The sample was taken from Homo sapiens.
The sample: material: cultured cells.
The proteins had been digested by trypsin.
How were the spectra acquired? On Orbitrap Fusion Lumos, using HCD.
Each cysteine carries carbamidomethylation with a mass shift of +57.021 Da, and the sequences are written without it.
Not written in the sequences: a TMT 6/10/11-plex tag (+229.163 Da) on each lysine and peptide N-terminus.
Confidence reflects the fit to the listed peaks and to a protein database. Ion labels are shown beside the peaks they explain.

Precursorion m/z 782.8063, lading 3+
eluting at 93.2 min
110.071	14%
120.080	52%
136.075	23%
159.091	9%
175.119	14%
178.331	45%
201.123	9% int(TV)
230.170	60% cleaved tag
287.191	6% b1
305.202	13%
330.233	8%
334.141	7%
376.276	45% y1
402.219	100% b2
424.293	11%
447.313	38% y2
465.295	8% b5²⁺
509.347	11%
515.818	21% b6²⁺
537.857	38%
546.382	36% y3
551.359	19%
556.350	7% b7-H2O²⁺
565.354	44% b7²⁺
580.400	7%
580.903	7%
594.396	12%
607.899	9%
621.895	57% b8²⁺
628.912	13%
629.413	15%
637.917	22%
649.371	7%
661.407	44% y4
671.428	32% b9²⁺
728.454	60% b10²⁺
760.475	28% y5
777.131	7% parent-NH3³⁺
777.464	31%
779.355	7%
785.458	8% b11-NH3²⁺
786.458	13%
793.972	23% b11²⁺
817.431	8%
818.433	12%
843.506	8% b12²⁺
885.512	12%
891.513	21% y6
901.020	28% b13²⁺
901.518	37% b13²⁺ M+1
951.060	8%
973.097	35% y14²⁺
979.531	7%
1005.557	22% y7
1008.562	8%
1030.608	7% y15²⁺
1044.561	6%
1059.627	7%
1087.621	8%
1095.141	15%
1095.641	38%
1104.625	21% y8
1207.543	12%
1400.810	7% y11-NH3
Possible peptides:
- GN(+0.98)GIKTVIVNMVDVAK	0.99
PTMs: deamidation on N2; Molecular formula: C96[13C]12H187N22[15N]3O29S; Precursor mass error: +0.4 ppm; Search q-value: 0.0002; Source protein: Eukaryotic translation initiation factor 5 (EIF5, P55010); Position in protein: 29-44; Neutral mass: 2345.397 Da